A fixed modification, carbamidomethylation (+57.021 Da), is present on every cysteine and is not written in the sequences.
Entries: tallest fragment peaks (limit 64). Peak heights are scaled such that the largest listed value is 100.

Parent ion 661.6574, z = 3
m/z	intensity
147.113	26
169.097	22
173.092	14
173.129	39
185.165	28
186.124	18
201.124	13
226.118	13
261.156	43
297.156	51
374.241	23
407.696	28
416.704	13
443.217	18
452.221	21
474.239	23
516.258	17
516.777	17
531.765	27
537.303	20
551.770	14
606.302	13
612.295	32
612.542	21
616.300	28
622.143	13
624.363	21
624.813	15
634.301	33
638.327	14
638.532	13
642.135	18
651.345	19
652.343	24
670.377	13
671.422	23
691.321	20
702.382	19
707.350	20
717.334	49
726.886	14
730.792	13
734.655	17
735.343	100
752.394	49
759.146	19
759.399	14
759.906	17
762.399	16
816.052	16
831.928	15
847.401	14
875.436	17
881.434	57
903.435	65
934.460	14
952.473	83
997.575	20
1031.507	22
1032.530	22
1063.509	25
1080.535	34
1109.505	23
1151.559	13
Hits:
* EYRGQTPAQAETNYLNK	99%
Elemental formula: C85H131N25O30; Monoisotopic mass: 1981.9494 Da; Share of listed intensity explained: 60%; Cleavages seen: 12 of 16; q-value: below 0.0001; Observed mass: 1981.950 Da
Peak identities:
  147.113 y1
  169.097 PA internal
  261.156 y2
  297.156 PAQ internal
  374.241 y3
  407.696 b7-18(2+)
  416.704 b7(2+)
  443.217 b8-18(2+)
  452.221 b8(2+)
  516.258 b9(2+)
  531.765 y9-18(2+)
  537.303 y4
  551.770 b10(2+)
  606.302 a5
  624.813 y11(2+)
  634.301 b5
  651.345 y5
  707.350 a6
  717.334 b6-18
  735.343 b6
  752.394 y6
  875.436 a8
  881.434 y7
  903.435 b8
  934.460 y8-18
  952.473 y8
  1031.507 b9
  1063.509 y9-17
  1080.535 y9
  1151.559 y10

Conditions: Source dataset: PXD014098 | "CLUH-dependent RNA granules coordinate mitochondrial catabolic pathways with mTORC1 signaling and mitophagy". The sample material stems from Mus musculus. Sample conditions: material: primary hepatocytes; genotype: liver-specific Cluh knockout. Proteins were proteolysed with trypsin. Instrument and fragmentation method: Q Exactive, HCD.